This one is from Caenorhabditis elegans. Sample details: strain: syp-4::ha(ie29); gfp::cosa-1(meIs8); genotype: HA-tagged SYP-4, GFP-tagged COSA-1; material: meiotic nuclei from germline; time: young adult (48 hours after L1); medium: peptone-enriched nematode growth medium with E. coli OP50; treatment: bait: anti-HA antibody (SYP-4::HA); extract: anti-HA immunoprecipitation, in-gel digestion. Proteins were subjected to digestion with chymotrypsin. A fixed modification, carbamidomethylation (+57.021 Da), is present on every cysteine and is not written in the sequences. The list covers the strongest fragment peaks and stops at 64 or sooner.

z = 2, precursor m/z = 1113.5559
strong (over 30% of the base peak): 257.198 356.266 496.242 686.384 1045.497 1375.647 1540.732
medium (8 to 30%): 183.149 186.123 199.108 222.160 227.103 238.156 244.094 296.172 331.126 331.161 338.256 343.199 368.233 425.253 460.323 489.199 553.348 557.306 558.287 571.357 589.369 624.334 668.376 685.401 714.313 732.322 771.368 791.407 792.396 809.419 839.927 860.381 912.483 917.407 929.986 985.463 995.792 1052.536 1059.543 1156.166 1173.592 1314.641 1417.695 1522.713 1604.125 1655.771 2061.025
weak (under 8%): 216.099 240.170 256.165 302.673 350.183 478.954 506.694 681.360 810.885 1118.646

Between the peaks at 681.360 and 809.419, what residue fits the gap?
The match is glutamine (Q): gap 128.059, residue mass 128.059.

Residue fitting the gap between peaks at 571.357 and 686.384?
The residue mass of aspartate (D) is 115.027, which matches the gap of 115.027.

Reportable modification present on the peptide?
No, there is none to report.

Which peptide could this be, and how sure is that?
KKVSQDPEFDKDQGKKSDF
Match confidence: 0.99
Alternatives: none close

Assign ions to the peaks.
int GK 186.123, int PE-28 199.108, int SQ 216.099, int PE 227.103, b2-17 240.170, int QD 244.094, b2 257.198, int SQD 331.126, int KSD 331.161, b3-18 338.256, b3 356.266, int DPEF 489.199, y4 496.242, b5-18 553.348, b5 571.357, y5 624.334, b6-18 668.376, y6 681.360, b6 686.384, int PEFDKD 732.322, y7-18 791.407, y7-17 792.396, y7 809.419, b8 912.483, b16^2 929.986, y17^2 985.463, y9 1052.536, b9 1059.543, y11 1314.641, b12 1417.695, y13-18 1522.713, y13 1540.732, y14 1655.771, b18 2061.025

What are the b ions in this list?
b2, b3, b5, b6, b8, b9, b12, b16 and b18.

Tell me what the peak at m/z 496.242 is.
That's y4 at m/z 496.242, in other words the last 4 residues (KSDF), charge 1+.

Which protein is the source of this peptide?
NADH dehydrogenase [ubiquinone] 1 beta subcomplex subunit 10 (ndub-10, Q93831), residues 239 to 257.

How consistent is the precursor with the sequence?
That is an error of +0.4 ppm, since the calculated m/z is 1113.5555.